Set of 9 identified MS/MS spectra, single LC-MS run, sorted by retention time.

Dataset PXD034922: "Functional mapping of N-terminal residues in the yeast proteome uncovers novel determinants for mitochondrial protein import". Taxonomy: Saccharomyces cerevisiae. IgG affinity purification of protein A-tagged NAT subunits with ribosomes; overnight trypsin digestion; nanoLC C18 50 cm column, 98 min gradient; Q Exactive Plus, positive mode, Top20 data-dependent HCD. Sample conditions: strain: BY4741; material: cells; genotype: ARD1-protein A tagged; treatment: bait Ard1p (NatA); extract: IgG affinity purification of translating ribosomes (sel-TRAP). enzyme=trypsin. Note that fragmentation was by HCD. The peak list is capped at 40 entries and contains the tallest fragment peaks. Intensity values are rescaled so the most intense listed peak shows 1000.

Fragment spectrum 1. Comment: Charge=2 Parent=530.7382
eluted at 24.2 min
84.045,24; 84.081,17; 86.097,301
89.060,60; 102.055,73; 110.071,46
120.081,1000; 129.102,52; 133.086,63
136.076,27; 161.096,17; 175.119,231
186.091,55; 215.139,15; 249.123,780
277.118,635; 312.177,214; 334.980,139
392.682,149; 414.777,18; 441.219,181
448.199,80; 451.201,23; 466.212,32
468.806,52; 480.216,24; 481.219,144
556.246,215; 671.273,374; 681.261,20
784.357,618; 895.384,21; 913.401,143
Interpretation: FEIDDEHR
Confidence in the match: very high, 99%
Elemental formula: C45H65N13O17; Calculated monoisotopic mass: 1059.4621 Da; Bond coverage: 7 of 7; Cleavage: one end was not made by the enzyme
Peak labels: 84.045: imm. E-H2O | 86.097: imm. L/I | 102.055: imm. E | 110.071: imm. H | 120.081: imm. F | 175.119: y(1)+ | 249.123: a(2)+ | 277.118: b(2)+ | 312.177: y(2)+ | 392.682: y(6)++ | 441.219: y(3)+ | 448.199: y(7)-H2O++ | 556.246: y(4)+ | 671.273: y(5)+ | 784.357: y(6)+ | 895.384: y(7)-H2O+ | 913.401: y(7)+

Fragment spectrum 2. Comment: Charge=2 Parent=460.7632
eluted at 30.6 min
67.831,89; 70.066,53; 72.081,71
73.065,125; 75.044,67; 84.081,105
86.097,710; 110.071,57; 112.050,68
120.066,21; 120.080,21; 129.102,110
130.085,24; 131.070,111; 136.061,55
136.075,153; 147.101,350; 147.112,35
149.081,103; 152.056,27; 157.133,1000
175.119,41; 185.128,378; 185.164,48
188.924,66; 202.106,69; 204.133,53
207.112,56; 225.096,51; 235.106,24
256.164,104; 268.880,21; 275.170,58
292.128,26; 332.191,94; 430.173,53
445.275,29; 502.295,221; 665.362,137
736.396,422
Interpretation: AIAYGLGAGK
Confidence in the match: very high, 99%
Elemental formula: C42H69N11O12; Calculated monoisotopic mass: 919.5127 Da; Bond coverage: 8 of 9; Cleavage: one end was not made by the enzyme
Peak labels: 84.081: imm. K-NH3 | 86.097: imm. L/I | 129.102: y(1)-H2O+ | 130.085: y(1)-NH3+ | 136.075: imm. Y | 147.112: y(1)+ | 157.133: a(2)+ | 185.128: b(2)+ | 204.133: y(2)+ | 207.112: internal AY-CO | 235.106: internal AY | 256.164: b(3)+ | 275.170: y(3)+ | 292.128: internal AYG | 332.191: y(4)+ | 445.275: y(5)+ | 502.295: y(6)+ | 665.362: y(7)+ | 736.396: y(8)+

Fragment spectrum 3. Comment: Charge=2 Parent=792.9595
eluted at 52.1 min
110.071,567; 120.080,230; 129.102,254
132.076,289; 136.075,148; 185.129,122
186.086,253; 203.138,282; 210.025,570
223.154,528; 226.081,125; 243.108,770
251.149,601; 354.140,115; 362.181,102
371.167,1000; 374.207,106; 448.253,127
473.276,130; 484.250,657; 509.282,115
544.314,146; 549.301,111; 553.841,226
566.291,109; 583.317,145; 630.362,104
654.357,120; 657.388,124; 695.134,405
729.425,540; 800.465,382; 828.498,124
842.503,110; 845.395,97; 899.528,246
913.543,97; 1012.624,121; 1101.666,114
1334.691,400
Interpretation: NQQIVAGKPLYVAIA
Confidence in the match: high, 90%
Elemental formula: C73H121N19O20; Calculated monoisotopic mass: 1583.9035 Da; Bond coverage: 6 of 14; Cleavage: one end was not made by the enzyme
Peak labels: 136.075: imm. Y | 185.129: y(2)-H2O+ | 203.138: y(2)+ | 226.081: b(2)-NH3+ | 243.108: b(2)+ | 354.140: b(3)-NH3+ | 371.167: b(3)+ | 374.207: internal PLY | 473.276: internal PLYV | 484.250: b(4)+ | 544.314: internal PLYVA | 566.291: b(5)-NH3+ | 583.317: b(5)+ | 654.357: b(6)+ | 1101.666: y(11)+

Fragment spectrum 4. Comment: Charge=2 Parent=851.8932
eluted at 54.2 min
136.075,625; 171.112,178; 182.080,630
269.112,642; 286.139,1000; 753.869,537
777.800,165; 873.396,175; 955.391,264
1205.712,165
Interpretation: GLDLYSVGEKDDAASY
Confidence in the match: high, 90%
Elemental formula: C74H111N17O29; Calculated monoisotopic mass: 1701.7734 Da; Bond coverage: 5 of 15; Cleavage: one end was not made by the enzyme
Peak labels: 136.075: imm. Y | 171.112: b(2)+ | 182.080: y(1)+ | 269.112: y(2)+ | 286.139: b(3)+ | 955.391: y(9)+

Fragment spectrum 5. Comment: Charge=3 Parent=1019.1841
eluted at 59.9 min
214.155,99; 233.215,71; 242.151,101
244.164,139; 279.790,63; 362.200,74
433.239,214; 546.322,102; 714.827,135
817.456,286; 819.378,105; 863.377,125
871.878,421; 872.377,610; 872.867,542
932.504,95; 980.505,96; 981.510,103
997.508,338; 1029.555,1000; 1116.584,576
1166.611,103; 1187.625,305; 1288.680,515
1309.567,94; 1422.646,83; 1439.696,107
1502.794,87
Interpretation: QIEADFIGHNSNINTLTASPDGTLIASAGK
Confidence in the match: high, 90%
Elemental formula: C131H211N37O47; Calculated monoisotopic mass: 3054.5258 Da; Bond coverage: 11 of 29; Cleavage: one end was not made by the enzyme
Peak labels: 214.155: a(2)+ | 242.151: b(2)+ | 362.200: y(4)+ | 433.239: y(5)+ | 546.322: y(6)+ | 819.378: b(15)-NH3++ | 932.504: y(10)+ | 1029.555: y(11)+ | 1116.584: y(12)+ | 1187.625: y(13)+ | 1288.680: y(14)+ | 1309.567: b(12)-NH3+ | 1422.646: b(13)-NH3+ | 1439.696: b(13)+ | 1502.794: y(16)+

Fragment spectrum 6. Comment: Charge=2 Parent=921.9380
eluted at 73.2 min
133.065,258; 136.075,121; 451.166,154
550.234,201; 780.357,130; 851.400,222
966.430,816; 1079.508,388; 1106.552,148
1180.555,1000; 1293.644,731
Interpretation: GFMDVITLDATNENFR
Confidence in the match: high, 90%
Elemental formula: C80H123N21O27S; Calculated monoisotopic mass: 1841.8618 Da; Bond coverage: 7 of 15; Cleavage: one end was not made by the enzyme
Peak labels: 451.166: b(4)+ | 550.234: b(5)+ | 780.357: y(6)+ | 851.400: y(7)+ | 966.430: y(8)+ | 1079.508: y(9)+ | 1180.555: y(10)+ | 1293.644: y(11)+

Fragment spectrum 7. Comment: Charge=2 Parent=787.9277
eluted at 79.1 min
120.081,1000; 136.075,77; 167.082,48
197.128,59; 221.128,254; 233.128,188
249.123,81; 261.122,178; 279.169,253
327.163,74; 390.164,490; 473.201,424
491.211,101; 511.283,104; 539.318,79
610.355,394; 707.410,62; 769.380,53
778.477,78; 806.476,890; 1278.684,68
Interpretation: VPQTLAPVPYETFI
Confidence in the match: high, 90%
Elemental formula: C76H115N15O21; Calculated monoisotopic mass: 1573.8392 Da; Bond coverage: 6 of 13; Cleavage: one end was not made by the enzyme
Peak labels: 120.081: imm. F | 136.075: imm. Y | 197.128: b(2)+ | 221.128: internal TF-CO | 233.128: internal PY-CO | 249.123: internal TF | 261.122: internal PY | 279.169: y(2)+ | 327.163: internal PQT | 390.164: internal PYE | 491.211: internal PYET | 511.283: internal PQTLA | 539.318: b(5)+ | 610.355: b(6)+ | 707.410: b(7)+ | 769.380: y(6)+ | 778.477: a(8)+ | 806.476: b(8)+ | 1278.684: b(12)-H2O+

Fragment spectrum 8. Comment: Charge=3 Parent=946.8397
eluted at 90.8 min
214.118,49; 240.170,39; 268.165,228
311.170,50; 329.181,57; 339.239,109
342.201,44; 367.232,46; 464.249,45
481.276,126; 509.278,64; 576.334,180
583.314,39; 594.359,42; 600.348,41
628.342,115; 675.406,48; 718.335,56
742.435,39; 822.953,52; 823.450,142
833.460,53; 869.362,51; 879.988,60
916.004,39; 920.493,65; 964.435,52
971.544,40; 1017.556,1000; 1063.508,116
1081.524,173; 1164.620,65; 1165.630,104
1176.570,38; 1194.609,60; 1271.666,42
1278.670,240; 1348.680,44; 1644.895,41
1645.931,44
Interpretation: GGLTYN(+0.98)DFLVLPGLVNFPSSAVSLQTK
Confidence in the match: high, 85%
Elemental formula: C131H204N30O40; Calculated monoisotopic mass: 2837.4851 Da; Bond coverage: 12 of 26
Peak labels: 214.118: internal VN | 268.165: internal LPG | 311.170: b(4)-H2O+ | 329.181: b(4)+ | 367.232: internal VLPG | 481.276: internal PGLVN | 509.278: y(10)++ | 576.334: y(5)+ | 628.342: internal PGLVNF | 675.406: y(6)+ | 822.953: y(16)++ | 833.460: y(8)+ | 869.362: b(8)+ | 920.493: y(9)+ | 964.435: b(9)-H2O+ | 1017.556: y(10)+ | 1063.508: b(10)-H2O+ | 1081.524: b(10)+ | 1164.620: y(11)+ | 1165.630: y(22)-NH3++ | 1176.570: b(11)-H2O+ | 1194.609: b(11)+ | 1278.670: y(12)+ | 1348.680: b(13)+ | 1644.895: y(16)+

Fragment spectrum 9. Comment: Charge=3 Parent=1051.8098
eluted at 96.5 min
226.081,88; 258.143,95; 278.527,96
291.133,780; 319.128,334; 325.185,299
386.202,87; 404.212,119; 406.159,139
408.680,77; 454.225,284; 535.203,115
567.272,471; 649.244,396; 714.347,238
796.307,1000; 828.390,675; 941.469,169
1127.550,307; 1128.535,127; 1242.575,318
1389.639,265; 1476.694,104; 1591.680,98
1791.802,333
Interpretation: (+26.02)-EYSENFPLNEISNNSFDWLNFYQEK
Confidence in the match: high, 90%
Calculated monoisotopic mass: 3152.4040 Da; Bond coverage: 15 of 24
Peak labels: 258.143: y(2)-H2O+ | 291.133: a(2)+ | 319.128: b(2)+ | 325.185: internal PLN | 386.202: y(3)-H2O+ | 404.212: y(3)+ | 406.159: b(3)+ | 454.225: internal PLNE | 535.203: b(4)+ | 567.272: y(4)+ | 649.244: b(5)+ | 714.347: y(5)+ | 796.307: b(6)+ | 828.390: y(6)+ | 941.469: y(7)+ | 1127.550: y(8)+ | 1242.575: y(9)+ | 1389.639: y(10)+ | 1476.694: y(11)+ | 1791.802: y(14)+